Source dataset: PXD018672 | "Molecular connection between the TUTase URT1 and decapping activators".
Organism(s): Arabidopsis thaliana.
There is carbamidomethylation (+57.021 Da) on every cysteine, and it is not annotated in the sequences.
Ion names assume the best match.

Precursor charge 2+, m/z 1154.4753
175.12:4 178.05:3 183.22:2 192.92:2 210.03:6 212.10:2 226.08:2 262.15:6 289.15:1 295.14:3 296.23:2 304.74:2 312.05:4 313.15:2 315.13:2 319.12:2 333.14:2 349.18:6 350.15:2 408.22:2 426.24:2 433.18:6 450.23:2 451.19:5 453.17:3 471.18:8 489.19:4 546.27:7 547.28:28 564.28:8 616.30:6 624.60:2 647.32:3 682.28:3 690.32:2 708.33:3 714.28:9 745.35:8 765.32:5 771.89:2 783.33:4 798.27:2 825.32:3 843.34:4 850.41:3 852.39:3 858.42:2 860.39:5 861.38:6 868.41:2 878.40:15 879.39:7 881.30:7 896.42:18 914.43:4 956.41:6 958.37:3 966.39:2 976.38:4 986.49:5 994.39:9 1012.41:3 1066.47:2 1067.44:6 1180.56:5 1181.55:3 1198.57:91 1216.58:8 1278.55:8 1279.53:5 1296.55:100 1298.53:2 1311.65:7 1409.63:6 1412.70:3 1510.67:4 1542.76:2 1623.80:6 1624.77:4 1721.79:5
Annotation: y1 (175.12), y2 (262.15), y3 (349.18), y4 (450.23), y5 (547.28), y6 (714.28), y7 (843.34), y8 (956.41), y11 (1296.55), y12 (1409.63), y13 (1510.67), y15 (1721.79), y15^2 (861.38), b4 (333.14), b8 (798.27), b10 (1012.41), y6-H3PO4 (616.30), y7-H3PO4 (745.35), y7-H2O (825.32), y8-H3PO4 (858.42), y9-H3PO4 (986.49), y9-H2O (1066.47), y9-NH3 (1067.44), y11-H3PO4 (1198.57), y11-H2O (1278.55), y11-NH3 (1279.53), y12-H3PO4 (1311.65), y13-H3PO4 (1412.70), y15-H3PO4 (1623.80), y15-H2O^2 (852.39), b4-H2O (315.13), b6-H3PO4 (489.19), b9-H2O (881.30), b10-H3PO4 (914.43), b10-H2O (994.39), PN internal (212.10), PNT-H2O internal (295.14), PNT internal (313.15), SGSS internal (319.12), PNTI internal (426.24)
First choice: TSGSSS[Phospho]PNTIPDQIES[Phospho]PTSSR
Match confidence: 55%
Lower-ranked matches: TSGSS[Phospho]SPNTIPDQIES[Phospho]PTSSR 30%; TS[Phospho]GSSSPNTIPDQIES[Phospho]PTSSR 5%; TSGS[Phospho]SSPNTIPDQIES[Phospho]PTSSR 5%
Organism: Arabidopsis thaliana | Measured neutral mass: 2306.936 Da